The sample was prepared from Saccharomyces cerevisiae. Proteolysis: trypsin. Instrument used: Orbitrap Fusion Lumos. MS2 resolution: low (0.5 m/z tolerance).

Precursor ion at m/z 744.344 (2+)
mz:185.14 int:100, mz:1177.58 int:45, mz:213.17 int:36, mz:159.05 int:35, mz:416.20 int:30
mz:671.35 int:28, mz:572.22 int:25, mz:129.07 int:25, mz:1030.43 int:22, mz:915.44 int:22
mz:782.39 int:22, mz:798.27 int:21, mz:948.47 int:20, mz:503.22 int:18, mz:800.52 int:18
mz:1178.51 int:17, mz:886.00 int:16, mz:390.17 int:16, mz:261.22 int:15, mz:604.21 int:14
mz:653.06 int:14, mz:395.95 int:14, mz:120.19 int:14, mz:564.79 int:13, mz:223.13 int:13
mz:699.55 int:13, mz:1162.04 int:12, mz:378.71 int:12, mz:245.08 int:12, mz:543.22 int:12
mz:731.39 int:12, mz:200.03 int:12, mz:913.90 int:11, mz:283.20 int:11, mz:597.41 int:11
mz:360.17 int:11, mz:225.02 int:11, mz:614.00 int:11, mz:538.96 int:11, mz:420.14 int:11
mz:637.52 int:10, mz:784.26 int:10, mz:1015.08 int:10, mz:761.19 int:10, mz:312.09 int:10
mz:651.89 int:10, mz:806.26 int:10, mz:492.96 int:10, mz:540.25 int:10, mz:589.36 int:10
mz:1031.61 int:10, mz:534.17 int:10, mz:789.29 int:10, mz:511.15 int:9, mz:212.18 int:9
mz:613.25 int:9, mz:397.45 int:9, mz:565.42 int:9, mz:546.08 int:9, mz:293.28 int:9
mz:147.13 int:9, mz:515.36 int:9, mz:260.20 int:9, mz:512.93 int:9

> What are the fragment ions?
147.13 [y(1) +K] | 261.22 [y(2) +N] | 390.17 [y(3) +E] | 503.22 [y(4) +I] | 564.79 [y(9)++] | 213.17 [b(2) +IV] | 360.17 [b(3) +F] | 129.07 [y(1)-H2O] | 671.35 [y(6)-H3PO4] | 915.44 [y(8)-H3PO4] | 1030.43 [y(9)-H3PO4] | 1177.58 [y(10)-H3PO4] | 185.14 [a(2)] | 572.22 [b(5)-H2O or y(5)-H3PO4] | 800.52 [y(7)-H3PO4 or b(7)-H2O] | 120.19 [immonium F] | 1031.61 [y(9)-H3PO4 13C] | 1178.51 [y(10)-H3PO4 13C]

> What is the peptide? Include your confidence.
IVFDDEVS(ph)IENK
Conf.: almost certain, 99%
Also possible: none close

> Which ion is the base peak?
That's a(2) at m/z 185.14, in other words the first 2 residues (IV), charge 1+, minus CO.

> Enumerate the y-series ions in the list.
y1, y2, y3, y4 and y9.

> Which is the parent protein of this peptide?
DNA-directed RNA polymerase I subunit RPA43 (RPA43, P46669), residues 278 to 289.